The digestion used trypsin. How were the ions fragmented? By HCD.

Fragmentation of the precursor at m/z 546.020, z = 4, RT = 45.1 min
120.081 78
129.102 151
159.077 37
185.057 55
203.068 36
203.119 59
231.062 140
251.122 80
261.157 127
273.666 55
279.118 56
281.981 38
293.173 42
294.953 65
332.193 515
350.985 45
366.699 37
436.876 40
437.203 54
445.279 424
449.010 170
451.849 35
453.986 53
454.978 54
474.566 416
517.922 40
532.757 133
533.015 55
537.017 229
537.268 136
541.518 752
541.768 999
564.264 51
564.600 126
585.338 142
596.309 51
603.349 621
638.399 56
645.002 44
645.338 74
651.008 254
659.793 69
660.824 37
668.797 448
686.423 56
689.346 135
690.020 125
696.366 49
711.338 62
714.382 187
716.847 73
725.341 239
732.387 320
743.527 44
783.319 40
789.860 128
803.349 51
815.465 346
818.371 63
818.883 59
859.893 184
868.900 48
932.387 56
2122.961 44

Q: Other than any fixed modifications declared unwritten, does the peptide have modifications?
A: Modified: yes (deamidation on N1).

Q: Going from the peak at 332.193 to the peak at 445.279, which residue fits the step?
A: The distance between the peaks is 113.086, which fits the residue mass of leucine or isoleucine (L/I), 113.084.

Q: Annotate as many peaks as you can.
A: {"261.157": "y(2)", "332.193": "y(3)", "445.279": "y(4)", "273.666": "y(5)²⁺", "603.349": "y(6)", "732.387": "y(7)", "366.699": "y(7)²⁺", "651.008": "y(17)³⁺", "689.346": "y(18)³⁺", "231.062": "b(2)", "803.349": "b(7)", "932.387": "b(8)", "668.797": "b(11)²⁺", "725.341": "b(12)²⁺", "789.860": "b(13)²⁺", "818.371": "b(14)²⁺", "868.900": "b(15)²⁺", "129.102": "y(1)-H2O", "585.338": "y(6)-H2O", "293.173": "y(6)-H2O²⁺", "714.382": "y(7)-H2O", "659.793": "b(11)-H2O²⁺", "859.893": "b(15)-H2O²⁺", "203.068": "a(2)", "541.518": "prec-H2O⁴⁺", "541.768": "prec-NH3⁴⁺", "159.077": "internal GT", "120.081": "F immonium"}

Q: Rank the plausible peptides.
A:
1) N(+0.98)DDDKLTEKEFIEGTLANK (very strong)

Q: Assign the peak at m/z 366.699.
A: The m/z 366.699 peak is y(7)²⁺, meaning the last 7 residues (EGTLANK), charge 2+.

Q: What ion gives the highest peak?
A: m/z 541.768 is identified as prec-NH3⁴⁺, representing the whole peptide after loss of ammonia.

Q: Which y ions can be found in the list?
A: y2, y3, y4, y5, y6, y7, y17 and y18.